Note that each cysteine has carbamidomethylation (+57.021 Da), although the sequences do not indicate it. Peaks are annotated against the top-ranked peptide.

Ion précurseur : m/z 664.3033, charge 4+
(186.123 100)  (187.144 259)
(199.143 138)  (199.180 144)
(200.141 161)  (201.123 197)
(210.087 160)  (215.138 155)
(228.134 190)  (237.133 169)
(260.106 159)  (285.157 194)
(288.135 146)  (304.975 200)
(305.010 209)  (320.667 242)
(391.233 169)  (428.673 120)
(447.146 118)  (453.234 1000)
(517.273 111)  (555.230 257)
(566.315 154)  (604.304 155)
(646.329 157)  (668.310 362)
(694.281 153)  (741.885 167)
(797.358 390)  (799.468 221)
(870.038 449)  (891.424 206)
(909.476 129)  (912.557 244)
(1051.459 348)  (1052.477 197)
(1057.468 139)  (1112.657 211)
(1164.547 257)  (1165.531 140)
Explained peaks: 391.233: y(3), 891.424: y(7), 1051.459: y(8), 1164.547: y(9), 555.230: b(5), 668.310: b(6), 797.358: b(7)
Sequence: M(ox)VHNGIEYGDMQVICEAYHLMK (prob. 80%); alternatively MVH(ox)NGIEYGDMQVICEAYHLMK (prob. 10%)
The doubt is over which residue is modified.
Measured neutral mass: 2653.184 Da

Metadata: Proteolysis: trypsin. MS/MS on Q Exactive HF-X, fragmentation by HCD.